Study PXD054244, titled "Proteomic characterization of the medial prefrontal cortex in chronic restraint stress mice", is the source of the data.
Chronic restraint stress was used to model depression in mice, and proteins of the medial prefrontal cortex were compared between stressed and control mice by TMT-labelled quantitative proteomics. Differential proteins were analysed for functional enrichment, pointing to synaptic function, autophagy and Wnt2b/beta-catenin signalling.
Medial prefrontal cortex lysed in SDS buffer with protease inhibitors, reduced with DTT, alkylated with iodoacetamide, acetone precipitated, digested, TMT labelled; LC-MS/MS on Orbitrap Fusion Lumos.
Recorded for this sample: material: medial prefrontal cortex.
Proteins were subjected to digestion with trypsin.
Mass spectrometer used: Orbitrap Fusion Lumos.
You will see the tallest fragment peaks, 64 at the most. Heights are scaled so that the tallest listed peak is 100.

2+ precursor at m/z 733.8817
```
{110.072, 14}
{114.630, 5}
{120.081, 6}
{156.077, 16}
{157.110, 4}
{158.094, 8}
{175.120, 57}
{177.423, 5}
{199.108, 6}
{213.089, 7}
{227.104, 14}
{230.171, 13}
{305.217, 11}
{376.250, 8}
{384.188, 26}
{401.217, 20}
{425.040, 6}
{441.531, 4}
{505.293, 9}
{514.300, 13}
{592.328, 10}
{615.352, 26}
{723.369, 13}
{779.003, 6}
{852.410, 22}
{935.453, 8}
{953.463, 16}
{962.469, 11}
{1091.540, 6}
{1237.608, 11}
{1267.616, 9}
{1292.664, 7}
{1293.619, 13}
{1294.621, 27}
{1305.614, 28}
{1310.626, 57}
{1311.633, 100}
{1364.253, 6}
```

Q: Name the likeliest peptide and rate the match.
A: [TMTpro]-AESMETLPER
Est. probability: 99%

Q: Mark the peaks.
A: y1-H2O at 157.110, y1-NH3 at 158.094, y1 at 175.120, whole tag at 305.217, b1 at 376.250, y3-NH3 at 384.188, y3 at 401.217, b2 at 505.293, y4 at 514.300, b3 at 592.328, y5 at 615.352, b4 at 723.369, b5 at 852.410, b6-H2O at 935.453, b6 at 953.463, y8 at 962.469

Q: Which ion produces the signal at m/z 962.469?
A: The peak at m/z 962.469 is assigned to y8, which represents the last 8 residues (SMETLPER), charge 1+.

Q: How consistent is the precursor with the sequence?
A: Calculated m/z: 733.8776; error: +5.5 ppm.

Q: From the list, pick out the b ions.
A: b1, b2, b3, b4, b5 and b6.